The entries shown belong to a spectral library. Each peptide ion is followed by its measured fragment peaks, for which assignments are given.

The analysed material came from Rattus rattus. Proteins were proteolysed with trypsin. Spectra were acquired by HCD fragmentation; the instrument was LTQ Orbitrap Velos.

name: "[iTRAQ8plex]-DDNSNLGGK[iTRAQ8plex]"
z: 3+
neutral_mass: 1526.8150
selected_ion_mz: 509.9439
peaks:
  141.09: 4
  158.12: 5
  200.14: 4
  201.18: 7
  203.18: 5
  219.19: 11
  221.19: 7
  223.20: 4
  305.21: 7  # whole tag
  338.18: 4
  359.67: 11
  368.67: 9
  394.18: 3
  416.69: 5
  417.18: 5
  420.24: 19  # b1
  442.21: 7
  444.19: 4
  444.54: 20
  444.72: 9
  445.12: 15
  445.19: 10
  450.72: 6
  451.21: 9
  451.32: 14  # y1
  473.72: 4
  478.24: 4
  482.24: 11
  504.27: 6  # prec-NH3^3
  508.34: 41  # y2
  535.26: 24  # b2
  565.36: 100  # y3
  649.31: 26  # b3
  678.44: 10  # y4
  718.33: 15  # b4-H2O
  736.34: 17  # b4
  822.39: 4  # a5
  832.37: 8  # b5-H2O
  833.36: 9  # b5-NH3
  850.38: 65  # b5
Reliability: high, 99%

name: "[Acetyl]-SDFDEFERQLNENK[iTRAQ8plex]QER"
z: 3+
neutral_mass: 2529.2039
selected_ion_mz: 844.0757
peaks:
  175.12: 38  # y1
  201.18: 21
  203.18: 14
  219.19: 15
  221.19: 10
  227.07: 19  # b2-H2O
  235.11: 9
  378.13: 13  # int(DFD)
  392.15: 14  # b3
  445.12: 9
  489.78: 32  # y5^2
  507.17: 11  # b4
  540.30: 23
  611.33: 12  # y7^2
  632.34: 23
  667.87: 9  # y8^2
  669.35: 10
  675.35: 93
  731.90: 11  # y9^2
  757.04: 9
  762.72: 100  # y15^3
  801.06: 17  # y16^3
  809.95: 16  # y10^2
  830.07: 9
  838.07: 44  # prec-H2O^3
  838.40: 80  # prec-NH3^3
  939.49: 12  # y12-NH3^2
  948.01: 13  # y12^2
  991.47: 10
  1004.02: 9  # y13-NH3^2
  1012.53: 14  # y13^2
  1061.52: 12  # y14-NH3^2
  1070.04: 24  # y14^2
  1105.00: 14
  1113.51: 75
  1155.51: 14
  1156.52: 36
  1178.55: 16  # b16^2
  1183.55: 9
  1192.56: 22
Reliability: high, 99%

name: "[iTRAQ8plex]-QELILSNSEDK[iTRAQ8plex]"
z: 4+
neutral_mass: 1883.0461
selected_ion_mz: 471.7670
peaks:
  101.07: 6  # Imm-Q
  102.05: 27  # Imm-E
  141.09: 7
  143.10: 10
  145.11: 8
  147.11: 7
  153.11: 46
  184.07: 6  # int(SN-H2O)
  199.07: 7  # int(SE-H2O)
  199.18: 21  # int(LI-CO)
  201.12: 7  # int(LS)
  201.18: 25
  202.08: 15  # int(SN)
  203.18: 14
  205.19: 7
  215.14: 6  # int(EL-CO)
  217.08: 6  # int(SE)
  217.14: 7
  219.19: 20
  221.19: 11
  227.18: 10  # int(LI)
  243.13: 9  # int(EL)
  271.10: 6
  281.66: 11
  305.21: 14  # whole tag
  322.24: 6
  433.27: 51  # b1
  445.12: 25
  451.32: 49  # y1
  534.32: 11  # a2
  545.28: 7  # b2-NH3
  562.31: 100  # b2
  566.34: 51  # y2
  647.40: 10  # a3
  675.39: 67  # b3
  677.37: 7  # y3-H2O
  695.38: 8  # y3
  782.42: 9  # y4
  788.48: 29  # b4
  901.56: 6  # b5
Reliability: high, 99%

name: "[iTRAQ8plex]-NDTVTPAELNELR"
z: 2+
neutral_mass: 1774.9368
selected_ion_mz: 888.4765
peaks:
  141.09: 5
  143.10: 5
  145.10: 4
  147.11: 4
  175.12: 18  # y1
  201.18: 16
  203.18: 10
  205.19: 4
  219.19: 6
  221.19: 4
  288.20: 15  # y2
  298.14: 6  # int(PAE)
  305.21: 4  # whole tag
  404.28: 5
  419.25: 16  # b1
  420.23: 5
  429.09: 9
  433.27: 4
  434.25: 4
  445.12: 100
  445.21: 8
  503.35: 5
  534.28: 25  # b2
  548.37: 6
  549.28: 5
  617.32: 4  # b3-H2O
  635.33: 8  # b3
  644.37: 10  # y5
  662.36: 5
  734.39: 8  # b4
  775.45: 5
  817.43: 5  # b5-H2O
  835.44: 7  # b5
  879.96: 4  # prec-NH3^2
  941.51: 20  # y8
  998.53: 3
  1042.55: 8  # y9
  1141.62: 4  # y10
  1242.67: 12  # y11
  1471.74: 5  # b11-NH3
Reliability: high, 99%

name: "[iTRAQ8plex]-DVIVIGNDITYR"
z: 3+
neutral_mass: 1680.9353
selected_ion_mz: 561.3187
peaks:
  105.72: 2
  171.11: 2  # int(IG)
  175.12: 10  # y1
  185.16: 8  # int(VI-CO)
  213.16: 3  # int(VI)
  230.08: 2  # int(ND)
  287.10: 5  # int(GND)
  288.20: 2
  316.70: 4
  321.16: 3  # y2-NH3
  338.18: 5  # y2
  355.16: 2
  366.23: 4
  400.18: 5  # int(IGND)
  420.24: 39  # b1
  422.20: 3  # y3-NH3
  439.23: 14  # y3
  445.12: 3
  445.25: 3
  491.31: 7  # a2
  518.31: 2
  519.31: 80  # b2
  552.31: 25  # y4
  604.40: 8  # a3
  631.38: 3
  632.39: 100  # b3
  667.34: 9  # y5
  703.46: 3  # a4
  731.46: 51  # b4
  764.36: 2  # y6-NH3
  781.38: 19  # y6
  820.40: 2  # y7-H2O
  821.38: 11  # y7-NH3
  838.41: 73  # y7
  844.54: 5  # b5
  934.47: 6  # y8-NH3
  951.49: 34  # y8
  1033.53: 2  # y9-NH3
  1050.56: 12  # y9
  1130.64: 3  # b8
Reliability: high, 99%

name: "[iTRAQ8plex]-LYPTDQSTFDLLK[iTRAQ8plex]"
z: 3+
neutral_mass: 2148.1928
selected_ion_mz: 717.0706
peaks:
  136.08: 20  # Imm-Y
  139.09: 5
  141.09: 11
  143.10: 10
  145.10: 10
  146.06: 5
  147.11: 9
  149.12: 5
  174.06: 5
  199.11: 6  # int(PT)
  201.12: 5
  201.18: 33
  203.18: 20
  205.19: 10
  215.12: 6
  219.19: 19
  221.13: 7
  221.19: 12
  223.20: 6
  244.09: 5  # int(DQ)
  263.10: 6  # int(FD)
  296.12: 8  # int(PTD-H2O)
  304.23: 5
  305.21: 17  # whole tag
  314.14: 13  # int(PTD)
  331.16: 8
  364.15: 6  # int(TFD)
  390.30: 13  # a1
  418.29: 100  # b1
  442.19: 11  # int(PTDQ)
  445.12: 5
  451.31: 55  # y1
  501.33: 5
  553.36: 22  # a2
  564.40: 23  # y2
  581.36: 68  # b2
  677.48: 6  # y3
  747.45: 5
  792.51: 5  # y4
  894.49: 12  # b5
Reliability: high, 99%